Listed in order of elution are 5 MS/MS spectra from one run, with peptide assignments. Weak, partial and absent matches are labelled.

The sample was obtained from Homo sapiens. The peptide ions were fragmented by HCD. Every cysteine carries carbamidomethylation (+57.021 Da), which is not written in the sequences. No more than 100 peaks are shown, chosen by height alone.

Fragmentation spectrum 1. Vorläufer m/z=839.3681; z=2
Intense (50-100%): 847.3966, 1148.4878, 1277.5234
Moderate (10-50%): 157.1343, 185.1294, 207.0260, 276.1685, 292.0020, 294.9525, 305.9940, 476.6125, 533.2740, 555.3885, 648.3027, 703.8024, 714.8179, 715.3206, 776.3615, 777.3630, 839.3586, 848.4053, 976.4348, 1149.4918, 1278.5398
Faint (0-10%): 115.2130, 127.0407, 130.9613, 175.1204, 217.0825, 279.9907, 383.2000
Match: LASEEGDEAQDQETR
Confidence: 99%
Fragment ions: {"1148.4878": "y10", "847.3966": "y7", "1277.5234": "y11", "1149.4918": "y10 iso1", "648.3027": "y5", "776.3615": "y6", "976.4348": "y8", "185.1294": "b2", "276.1685": "y2", "848.4053": "y7 iso1", "157.1343": "a2", "533.2740": "y4", "777.3630": "y6 iso1", "703.8024": "y12^2+", "217.0825": "SE internal", "383.2000": "b4-18", "175.1204": "y1"}

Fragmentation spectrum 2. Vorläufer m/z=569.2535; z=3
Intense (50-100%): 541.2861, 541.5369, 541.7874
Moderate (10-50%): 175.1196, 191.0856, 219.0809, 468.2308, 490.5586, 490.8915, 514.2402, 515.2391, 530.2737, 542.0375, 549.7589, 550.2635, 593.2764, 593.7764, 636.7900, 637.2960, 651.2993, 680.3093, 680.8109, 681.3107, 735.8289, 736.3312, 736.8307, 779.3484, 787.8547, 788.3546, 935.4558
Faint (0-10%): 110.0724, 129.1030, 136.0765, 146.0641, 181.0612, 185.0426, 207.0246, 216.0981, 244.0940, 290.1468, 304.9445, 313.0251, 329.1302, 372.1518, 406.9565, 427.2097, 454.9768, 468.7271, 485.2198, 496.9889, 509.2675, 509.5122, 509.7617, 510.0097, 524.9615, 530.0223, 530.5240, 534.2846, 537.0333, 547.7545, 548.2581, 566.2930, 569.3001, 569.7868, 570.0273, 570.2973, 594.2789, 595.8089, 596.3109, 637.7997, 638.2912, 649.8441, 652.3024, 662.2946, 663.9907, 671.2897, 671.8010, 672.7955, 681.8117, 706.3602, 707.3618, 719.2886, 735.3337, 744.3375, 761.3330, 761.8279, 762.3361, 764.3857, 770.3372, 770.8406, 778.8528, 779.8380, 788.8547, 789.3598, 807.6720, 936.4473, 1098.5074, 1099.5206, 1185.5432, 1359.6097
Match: MSQSSSYGNLHSHDR
Confidence: 99%
Fragment ions: {"680.3093": "y12^2+", "680.8109": "y12^2+ iso1", "514.2402": "y4", "651.2993": "y5", "735.8289": "y13-17^2+", "636.7900": "y11^2+", "549.7589": "y9^2+", "175.1196": "y1", "788.3546": "y14^2+ iso1", "191.0856": "a2", "787.8547": "y14^2+", "593.7764": "y10^2+ iso1", "935.4558": "y8", "593.2764": "y10^2+", "637.2960": "y11^2+ iso1", "681.3107": "y12^2+ iso2", "468.2308": "y8^2+", "550.2635": "y9^2+ iso1", "736.3312": "y13-17^2+ iso1", "515.2391": "y4 iso1", "219.0809": "b2", "736.8307": "y13-17^2+ iso2", "779.3484": "y14-17^2+", "216.0981": "SQ internal", "290.1468": "y2", "136.0765": "immonium Y", "764.3857": "y6", "778.8528": "y14-18^2+", "652.3024": "y5 iso1", "637.7997": "y11^2+ iso2", "1185.5432": "y10", "427.2097": "y3", "594.2789": "y10^2+ iso2", "1098.5074": "y9", "1359.6097": "y12", "671.8010": "y12-17^2+", "681.8117": "y12^2+ iso3", "789.3598": "y14^2+ iso3", "788.8547": "y14^2+ iso2", "744.3375": "y13^2+", "735.3337": "y13-18^2+", "329.1302": "b3-18", "110.0724": "immonium H"}

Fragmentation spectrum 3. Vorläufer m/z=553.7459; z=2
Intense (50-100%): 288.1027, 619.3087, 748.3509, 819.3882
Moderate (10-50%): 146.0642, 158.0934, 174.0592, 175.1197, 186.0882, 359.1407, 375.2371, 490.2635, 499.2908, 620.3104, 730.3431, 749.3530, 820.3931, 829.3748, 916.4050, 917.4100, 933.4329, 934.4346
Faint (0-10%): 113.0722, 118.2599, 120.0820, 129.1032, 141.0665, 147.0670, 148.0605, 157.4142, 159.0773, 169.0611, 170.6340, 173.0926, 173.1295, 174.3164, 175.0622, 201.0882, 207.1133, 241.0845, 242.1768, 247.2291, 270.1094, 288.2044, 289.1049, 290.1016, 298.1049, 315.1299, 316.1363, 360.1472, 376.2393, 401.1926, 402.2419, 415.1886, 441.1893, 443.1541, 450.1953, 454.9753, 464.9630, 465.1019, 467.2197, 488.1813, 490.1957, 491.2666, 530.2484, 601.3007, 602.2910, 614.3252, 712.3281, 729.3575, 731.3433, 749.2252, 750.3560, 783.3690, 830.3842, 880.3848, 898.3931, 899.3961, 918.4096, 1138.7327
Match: [Acetyl]-MNAEEDSLR
Confidence: 99%
Fragment ions: {"748.3509": "y6", "619.3087": "y5", "288.1027": "b2", "819.3882": "y7", "174.0592": "b1", "146.0642": "a1", "933.4329": "y8", "749.3530": "y6 iso1", "490.2635": "y4", "375.2371": "y3", "820.3931": "y7 iso1", "916.4050": "y8-17", "186.0882": "NA internal", "620.3104": "y5 iso1", "158.0934": "y1-17", "934.4346": "y8 iso1", "175.1197": "y1", "359.1407": "b3", "730.3431": "y6-18", "917.4100": "y8-17 iso1", "601.3007": "y5-18", "750.3560": "y6 iso2", "315.1299": "NAE internal", "289.1049": "b2 iso1", "491.2666": "y4 iso1", "731.3433": "y6-18 iso1", "288.2044": "y2", "201.0882": "AE internal", "376.2393": "y3 iso1", "918.4096": "y8-17 iso2", "175.0622": "b1 iso1", "401.1926": "y7-18^2+", "467.2197": "y8^2+", "173.0926": "AE-28 internal", "360.1472": "b3 iso1", "488.1813": "b4", "316.1363": "NAE internal iso1", "147.0670": "a1 iso1"}

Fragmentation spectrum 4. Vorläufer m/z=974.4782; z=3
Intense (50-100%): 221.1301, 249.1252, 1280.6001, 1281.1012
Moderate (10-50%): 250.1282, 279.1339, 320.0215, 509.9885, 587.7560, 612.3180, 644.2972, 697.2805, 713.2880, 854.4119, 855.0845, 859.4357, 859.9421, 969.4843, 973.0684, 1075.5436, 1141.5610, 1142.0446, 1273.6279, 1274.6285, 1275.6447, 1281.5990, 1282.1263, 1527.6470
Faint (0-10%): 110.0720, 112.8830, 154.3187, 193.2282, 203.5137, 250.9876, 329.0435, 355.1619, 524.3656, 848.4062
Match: TFLPEQNQDMPPHLPTASASFPVHPY
Confidence: 60%
Other contenders: something unlisted (confidence 40%)
Fragment ions: {"249.1252": "b2", "221.1301": "a2", "1281.1012": "y23^2+ iso1", "1280.6001": "y23^2+", "1273.6279": "y12", "1281.5990": "y23^2+ iso2", "1274.6285": "y12 iso1", "859.9421": "y16^2+ iso1", "250.1282": "b2 iso1", "279.1339": "y2", "612.3180": "y5", "859.4357": "y16^2+", "1075.5436": "y10", "355.1619": "PEQ internal", "110.0720": "immonium H"}

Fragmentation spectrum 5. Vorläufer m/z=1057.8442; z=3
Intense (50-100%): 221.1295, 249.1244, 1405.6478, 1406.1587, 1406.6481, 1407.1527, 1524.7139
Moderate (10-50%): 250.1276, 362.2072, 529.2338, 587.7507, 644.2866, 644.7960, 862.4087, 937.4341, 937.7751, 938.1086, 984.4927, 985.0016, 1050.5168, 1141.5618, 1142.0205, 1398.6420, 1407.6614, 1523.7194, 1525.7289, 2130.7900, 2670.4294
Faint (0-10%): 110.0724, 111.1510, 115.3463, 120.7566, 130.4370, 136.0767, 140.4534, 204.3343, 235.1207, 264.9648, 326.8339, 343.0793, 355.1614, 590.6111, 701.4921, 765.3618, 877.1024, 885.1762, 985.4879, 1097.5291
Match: TFLPEQNQDMPPHLPTASASFPVHPYSY
Confidence: 90%
Fragment ions: {"221.1295": "a2", "249.1244": "b2", "1405.6478": "y25^2+", "1406.1587": "y25^2+ iso1", "1524.7139": "y14 iso1", "985.0016": "y18^2+ iso1", "1523.7194": "y14", "984.4927": "y18^2+", "862.4087": "y7", "529.2338": "y4", "938.1086": "y25^3+ iso2", "1525.7289": "y14 iso2", "937.7751": "y25^3+ iso1", "362.2072": "b3", "250.1276": "b2 iso1", "937.4341": "y25^3+", "1398.6420": "b12", "765.3618": "y6", "355.1614": "PEQ internal", "235.1207": "PH internal", "110.0724": "immonium H", "136.0767": "immonium Y"}